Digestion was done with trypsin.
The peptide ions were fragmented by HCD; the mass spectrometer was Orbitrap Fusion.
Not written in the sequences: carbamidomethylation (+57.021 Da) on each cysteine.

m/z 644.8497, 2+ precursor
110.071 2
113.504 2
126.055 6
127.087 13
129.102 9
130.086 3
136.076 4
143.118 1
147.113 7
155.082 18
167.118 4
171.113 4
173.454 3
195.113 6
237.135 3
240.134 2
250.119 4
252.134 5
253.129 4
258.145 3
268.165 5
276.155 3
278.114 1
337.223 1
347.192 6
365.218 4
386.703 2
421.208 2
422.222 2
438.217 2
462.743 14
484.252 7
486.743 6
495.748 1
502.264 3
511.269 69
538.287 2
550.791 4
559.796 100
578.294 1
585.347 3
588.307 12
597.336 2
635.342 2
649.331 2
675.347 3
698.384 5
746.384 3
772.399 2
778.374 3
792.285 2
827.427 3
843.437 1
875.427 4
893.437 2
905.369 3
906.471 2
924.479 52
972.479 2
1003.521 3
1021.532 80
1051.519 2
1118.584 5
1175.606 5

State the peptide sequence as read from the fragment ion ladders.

The precursor sits at m/z 644.8497 with charge 2+, so the neutral mass is 1287.685 Da.

y-ion ladder, read starting at the C-terminus, from H2O plus a proton (19.018):
y1 147.113: +128.095 = K
y2 276.155: +129.042 = E
y3 347.192: +71.037 = A
y4 484.252: +137.060 = H
y5 597.336: +113.084 = L/I
y6 698.384: +101.048 = T
y7 827.427: +129.043 = E
y8 924.479: +97.052 = P
y9 1021.532: +97.053 = P
y10 1118.584: +97.052 = P
y11 1175.606: +57.022 = G
End of the y ladder to MH+: 113.09 = L/I

Reading from the N-terminal end, the b series starts at a proton (1.007):
b2 171.113: +170.106 = a gap that may be A + V, or G + L/I (this step gives no order)
b3 268.165: +97.052 = P
b4 365.218: +97.053 = P

Result: IGPPPETIHAEK, 1287.682 Da (calculated). Note that the steps do not separate L from I.

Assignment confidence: firm
Assigned peaks: immonium H (110.07), int(GP-28) (127.09), y1-18 (129.10), y1-17 (130.09), a2 (143.12), y1 (147.11), int(GP) (155.08), int(PP-28) (167.12), b2 (171.11), int(PP) (195.11), int(GPP) (252.13), y2-18 (258.15), b3 (268.17), y2 (276.16), a4 (337.22), y3 (347.19), b4 (365.22), int(PPPE) (421.21), y8^2 (462.74), y4 (484.25), y9-18^2 (502.26), y9^2 (511.27), int(PPETI) (538.29), y10-18^2 (550.79), y10^2 (559.80), int(PETIH) (578.29), y11^2 (588.31), y5 (597.34), int(PPPETI) (635.34), int(PETIHA) (649.33), int(PPETIH) (675.35), y6 (698.38), y7 (827.43), y8-18 (906.47), y8 (924.48), y9-18 (1003.52), y9 (1021.53), y10 (1118.58), y11 (1175.61)